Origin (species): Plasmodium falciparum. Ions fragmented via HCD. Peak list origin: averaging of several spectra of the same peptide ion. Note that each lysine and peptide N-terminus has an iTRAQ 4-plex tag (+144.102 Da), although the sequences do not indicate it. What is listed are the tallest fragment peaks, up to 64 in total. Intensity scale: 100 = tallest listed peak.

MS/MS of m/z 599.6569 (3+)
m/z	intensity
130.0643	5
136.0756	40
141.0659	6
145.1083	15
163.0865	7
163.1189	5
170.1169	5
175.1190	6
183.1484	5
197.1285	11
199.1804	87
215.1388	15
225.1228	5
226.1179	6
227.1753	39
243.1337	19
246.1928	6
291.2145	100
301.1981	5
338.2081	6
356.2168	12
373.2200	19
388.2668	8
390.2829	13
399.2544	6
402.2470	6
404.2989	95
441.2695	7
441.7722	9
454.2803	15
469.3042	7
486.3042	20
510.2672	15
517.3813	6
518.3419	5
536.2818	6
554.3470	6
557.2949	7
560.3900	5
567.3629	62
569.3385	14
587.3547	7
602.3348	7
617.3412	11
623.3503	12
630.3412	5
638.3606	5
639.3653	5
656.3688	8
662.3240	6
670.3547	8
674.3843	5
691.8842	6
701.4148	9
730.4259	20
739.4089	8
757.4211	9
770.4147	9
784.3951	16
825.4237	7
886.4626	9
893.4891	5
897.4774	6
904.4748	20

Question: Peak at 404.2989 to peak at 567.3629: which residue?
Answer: Measured gap 163.0640 versus residue mass 163.0633: a match to tyrosine (Y).

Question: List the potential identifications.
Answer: LDITSTEYYYLK (confident)

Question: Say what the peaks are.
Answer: y(1) = 291.21 | y(2) = 404.30 | y(3) = 567.36 | immonium Y = 136.08 | y(4) = 730.43 | b(7) = 904.47 | b(3) = 486.30 | b(2) = 373.22 | IT internal = 215.14 | intact tag = 145.11 | b(4)-H2O = 569.34 | IT-H2O internal = 197.13 | b(6)-H2O = 757.42 | b(7)-H2O = 886.46 | b(5)-H2O = 656.37 | b(4) = 587.35 | y(5) = 893.49 | b(5) = 674.38

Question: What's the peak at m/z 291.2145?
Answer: The m/z 291.2145 peak is y(1), meaning the last residue (K), charge 1+.

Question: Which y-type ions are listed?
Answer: y1, y2, y3, y4 and y5.

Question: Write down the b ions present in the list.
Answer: b2, b3, b4, b5 and b7.